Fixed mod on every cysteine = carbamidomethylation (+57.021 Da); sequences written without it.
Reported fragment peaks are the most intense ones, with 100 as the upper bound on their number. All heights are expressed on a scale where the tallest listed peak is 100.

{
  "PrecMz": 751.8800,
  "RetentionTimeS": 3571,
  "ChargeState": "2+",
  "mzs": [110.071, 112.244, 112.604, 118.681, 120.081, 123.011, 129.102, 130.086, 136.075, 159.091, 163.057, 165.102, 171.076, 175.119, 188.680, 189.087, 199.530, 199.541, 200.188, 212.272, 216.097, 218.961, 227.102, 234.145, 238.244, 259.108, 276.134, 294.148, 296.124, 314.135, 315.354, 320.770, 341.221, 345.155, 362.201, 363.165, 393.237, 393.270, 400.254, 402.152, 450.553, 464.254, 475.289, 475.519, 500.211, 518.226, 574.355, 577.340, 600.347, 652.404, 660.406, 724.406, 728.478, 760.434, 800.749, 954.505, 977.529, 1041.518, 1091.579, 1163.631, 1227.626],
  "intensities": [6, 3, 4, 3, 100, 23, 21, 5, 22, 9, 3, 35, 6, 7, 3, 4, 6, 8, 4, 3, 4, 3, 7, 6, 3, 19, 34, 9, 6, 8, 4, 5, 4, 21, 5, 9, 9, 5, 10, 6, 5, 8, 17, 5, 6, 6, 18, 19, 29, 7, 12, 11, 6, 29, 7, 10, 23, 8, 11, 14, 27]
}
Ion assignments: 294.148 is y2 +M[+15.9949]K | 464.254 is y4 +GL | 577.340 is y5 +L | 724.406 is y6 +F | 954.505 is y8 +TE | 1041.518 is y9 +S | 1227.626 is y11 +SV | 276.134 is b2 +FQ | 363.165 is b3 +S | 129.102 is y1-H2O | 130.086 is y1-NH3 | 400.254 is y4-CH4SO | 660.406 is y6-CH4SO | 977.529 is y9-CH4SO | 1163.631 is y11-CH4SO | 259.108 is b2-NH3 | 345.155 is b3-H2O | 120.081 is imm(F)
Putative peptide: FQSVSTEFLGLM[+15.9949]K (confidence 99%)
PTMs: oxidation on M12
Precursor error: -2.1 ppm
Cleavages seen: 8 of 12
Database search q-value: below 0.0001
Neutral mass: 1501.745 Da

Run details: Sample: Schistosoma mansoni. The sample was digested using trypsin. What were the spectra measured on? Q Exactive HF.